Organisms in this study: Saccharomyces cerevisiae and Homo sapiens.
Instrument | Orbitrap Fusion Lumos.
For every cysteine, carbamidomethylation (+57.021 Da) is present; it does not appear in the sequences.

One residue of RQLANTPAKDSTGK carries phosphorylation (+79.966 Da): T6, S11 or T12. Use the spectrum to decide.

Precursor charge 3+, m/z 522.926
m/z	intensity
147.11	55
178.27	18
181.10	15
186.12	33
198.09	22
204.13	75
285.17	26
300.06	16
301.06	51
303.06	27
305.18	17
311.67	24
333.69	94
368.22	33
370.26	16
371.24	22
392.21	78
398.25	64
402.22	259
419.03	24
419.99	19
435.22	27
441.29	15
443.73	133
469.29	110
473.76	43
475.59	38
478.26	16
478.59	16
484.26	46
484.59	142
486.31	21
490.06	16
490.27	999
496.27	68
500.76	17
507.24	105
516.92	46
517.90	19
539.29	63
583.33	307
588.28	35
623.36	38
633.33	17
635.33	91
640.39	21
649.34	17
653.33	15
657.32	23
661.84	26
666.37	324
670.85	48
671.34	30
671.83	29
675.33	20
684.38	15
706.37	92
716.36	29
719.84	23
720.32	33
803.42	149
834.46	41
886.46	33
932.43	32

T6 bears the modification, and the peptide is RQLANT(ph)PAKDSTGK. The observation of y8 2+ at 402.22, y5 at 507.24 and y8 at 803.42 is consistent with T6 and inconsistent with S11. The signal assigned to y8 2+ at 402.22, y5 at 507.24 and y8 at 803.42 is compatible with T6 and not with T12.

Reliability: 0.99
Interpreted peaks: precursor-H3PO4 3+ 490.27, b6-H3PO4 666.37, b5 583.33, y8 2+ 402.22, y8 803.42, y9-H3PO4 2+ 443.73, b4 469.29, y5 507.24, b6-H3PO4 2+ 333.69, y7 706.37, y6 635.33, y4 392.21, y2 204.13, b3 398.25, b10-H3PO4 2+ 539.29, y1 147.11, precursor-H2O 3+ 516.92, b8-H3PO4 834.46, b10 2+ 588.28, y2-H2O 186.12, y9-H3PO4 886.46, b8 932.43, b2 285.17, b13-H3PO4 2+ 661.84, y3 305.18, b12-H3PO4 2+ 633.33, y10-H3PO4 2+ 500.76, a3 370.26, a4 441.29